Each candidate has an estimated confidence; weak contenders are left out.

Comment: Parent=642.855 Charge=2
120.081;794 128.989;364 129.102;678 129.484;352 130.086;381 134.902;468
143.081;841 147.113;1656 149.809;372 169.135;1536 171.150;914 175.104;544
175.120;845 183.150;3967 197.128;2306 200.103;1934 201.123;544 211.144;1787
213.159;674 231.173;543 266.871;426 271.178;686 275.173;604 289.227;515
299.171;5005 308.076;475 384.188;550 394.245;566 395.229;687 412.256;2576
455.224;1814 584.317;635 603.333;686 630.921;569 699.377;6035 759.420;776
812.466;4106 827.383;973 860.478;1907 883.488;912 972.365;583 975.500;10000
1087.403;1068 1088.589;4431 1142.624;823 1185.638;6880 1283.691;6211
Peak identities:
* 147.113 = y1
* 603.333 = y5
* 759.420 = y7
* 860.478 = y8
* 975.500 = y9
* 1088.589 = y10
* 1185.638 = y11
* 197.128 = b2
* 129.102 = y1-H2O
* 130.086 = y1-NH3
* 584.317 = y11-H2O^2+
* 169.135 = a2
Top hit: VPIDTGVEDVLK
Confidence: high
Explained intensity: 39%
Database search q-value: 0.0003
Protein: 39S ribosomal protein L37, mitochondrial (LOC113504867, A0A7E5WS78)
Residues: 27-38
Measured neutral mass: 1283.695 Da
Order not fixed by the main ion series: G6-V7, E8-L11

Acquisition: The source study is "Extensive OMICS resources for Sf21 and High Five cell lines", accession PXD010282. Species in the dataset: Spodoptera frugiperda and Trichoplusia ni. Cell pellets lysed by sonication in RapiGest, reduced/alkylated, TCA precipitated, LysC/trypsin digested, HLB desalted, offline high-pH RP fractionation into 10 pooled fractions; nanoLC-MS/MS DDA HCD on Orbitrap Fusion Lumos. Experimental condition: strain: High Five; material: cells; extract: tryptic peptides, high pH reversed-phase prefractionated; method: MaxQuant Andromeda peak list, HCD FTMS. Digestion of the proteins employed trypsin. Charge deconvolution was applied to those fragments whose charge was readable.